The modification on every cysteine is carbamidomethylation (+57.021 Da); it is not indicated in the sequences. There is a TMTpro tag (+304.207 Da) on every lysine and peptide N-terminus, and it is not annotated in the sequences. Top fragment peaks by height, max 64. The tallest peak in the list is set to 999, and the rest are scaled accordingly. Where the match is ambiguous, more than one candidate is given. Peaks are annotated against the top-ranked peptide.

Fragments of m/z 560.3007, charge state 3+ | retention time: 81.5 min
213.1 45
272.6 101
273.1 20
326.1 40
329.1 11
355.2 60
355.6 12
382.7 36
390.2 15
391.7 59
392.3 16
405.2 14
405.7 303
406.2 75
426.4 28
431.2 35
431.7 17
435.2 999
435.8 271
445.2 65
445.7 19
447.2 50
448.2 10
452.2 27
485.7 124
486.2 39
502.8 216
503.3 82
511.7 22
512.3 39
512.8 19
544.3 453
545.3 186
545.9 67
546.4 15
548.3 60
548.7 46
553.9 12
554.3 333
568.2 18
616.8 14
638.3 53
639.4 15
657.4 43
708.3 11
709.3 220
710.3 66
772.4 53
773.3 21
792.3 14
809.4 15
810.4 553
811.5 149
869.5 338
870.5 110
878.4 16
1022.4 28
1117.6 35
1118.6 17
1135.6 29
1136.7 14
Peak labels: y(5)²⁺ (272.6), b(4)²⁺ (405.7), y(8)-H2O²⁺ (426.4), y(8)²⁺ (435.2), y(4) (447.2), y(4)+i (448.2), b(1) (452.2), y(9)²⁺ (485.7), b(6)-H2O²⁺ (502.8), b(6)²⁺ (511.7), y(5) (544.3), y(5)+i (545.3), precursor-H2O³⁺ (554.3), b(2) (638.3), y(6) (657.4), b(3) (709.3), b(3)+i (710.3), y(7) (772.4), y(7)+i (773.3), b(4) (810.4), b(4)+i (811.5), y(8) (869.5), y(8)+i (870.5), b(6) (1022.4), b(7)-H2O (1117.6), b(7)-H2O+i (1118.6), b(7) (1135.6), b(7)+i (1136.7)
Call: FWATPDLPGSQR
How sure: confident, 99%
Modifications: only the fixed ones
Intensity explained: 78%
Bonds covered: 8 of 11
Source protein: Altered inheritance of mitochondria protein 6 (KY5_0770c, A0A291Q2Q2)
Position in protein: 245-256
Species: Streptomyces formicae
Measured neutral mass: 1677.880 Da
Residues the ladder does not order: G9-R12

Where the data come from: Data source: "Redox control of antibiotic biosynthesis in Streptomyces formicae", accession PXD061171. The sample was obtained from Streptomyces formicae. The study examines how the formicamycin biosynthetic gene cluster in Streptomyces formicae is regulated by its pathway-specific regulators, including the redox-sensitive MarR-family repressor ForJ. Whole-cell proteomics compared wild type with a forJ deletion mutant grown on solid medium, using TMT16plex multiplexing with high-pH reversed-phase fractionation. Recorded for this sample: material: whole-cell biomass; medium: SFM agar; time: 5 days growth. Digestion of the proteins employed trypsin. The instrument in this experiment was Orbitrap Eclipse; ions were fragmented by CID. Fragments were measured at unit resolution, so match them within 0.5 m/z.